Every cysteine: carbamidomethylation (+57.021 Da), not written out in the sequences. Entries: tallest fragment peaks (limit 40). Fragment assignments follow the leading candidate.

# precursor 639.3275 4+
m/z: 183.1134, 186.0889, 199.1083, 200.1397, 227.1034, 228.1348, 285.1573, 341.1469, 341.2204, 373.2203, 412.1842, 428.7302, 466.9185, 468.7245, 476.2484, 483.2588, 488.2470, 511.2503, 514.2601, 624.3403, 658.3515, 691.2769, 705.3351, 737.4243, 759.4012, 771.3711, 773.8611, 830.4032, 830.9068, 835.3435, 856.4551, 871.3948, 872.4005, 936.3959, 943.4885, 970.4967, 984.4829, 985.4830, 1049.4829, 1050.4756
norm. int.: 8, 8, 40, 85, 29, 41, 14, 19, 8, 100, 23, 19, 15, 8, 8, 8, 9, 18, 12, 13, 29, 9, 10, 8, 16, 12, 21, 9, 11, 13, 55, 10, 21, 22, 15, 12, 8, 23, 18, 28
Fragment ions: y3 +PTR at 373.2203 | y4 +D at 488.2470 | y6 +GI at 658.3515 | y7 +T at 759.4012 | y8 +P at 856.4551 | y8++ at 428.7302 | y9 +N at 970.4967 | y13++ at 705.3351 | y14++ +H at 773.8611 | y15++ +L at 830.4032 | y17++ +IL at 943.4885 | a3 at 228.1348 | int(NA) at 186.0889 | int(PT) at 199.1083 | int(PE) at 227.1034 | int(NAV) at 285.1573 | int(PEN) at 341.1469 | int(APEN) at 412.1842 | int(PENAV) at 511.2503 | int(PENAVI) at 624.3403 | y15++ isotope at 830.9068
Ranked matches:
1) SAPENAVILLHACAHNPTGIDPTR | 0.90
Mods: only the fixed ones
Formula: C109H176N34O35S
Precursor mass error: +2.0 ppm
Explained intensity: 61%
Protein: Aspartate aminotransferase (A0A8R1WID8)
Organism: Bombyx mori
Observed mass: 2553.281 Da
Stretches of unproven order: S1-V7, A12-H15, G19-I20, P22-R24

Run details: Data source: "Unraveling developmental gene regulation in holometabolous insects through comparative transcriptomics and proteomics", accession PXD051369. The analysed material came from Bombyx mori. Recorded for this sample: material: whole animal; time: pupa, day 3 post-pupation; stage: pupa. Enzyme used for proteolysis: trypsin. How were the spectra acquired? On Orbitrap Exploris 480, using HCD.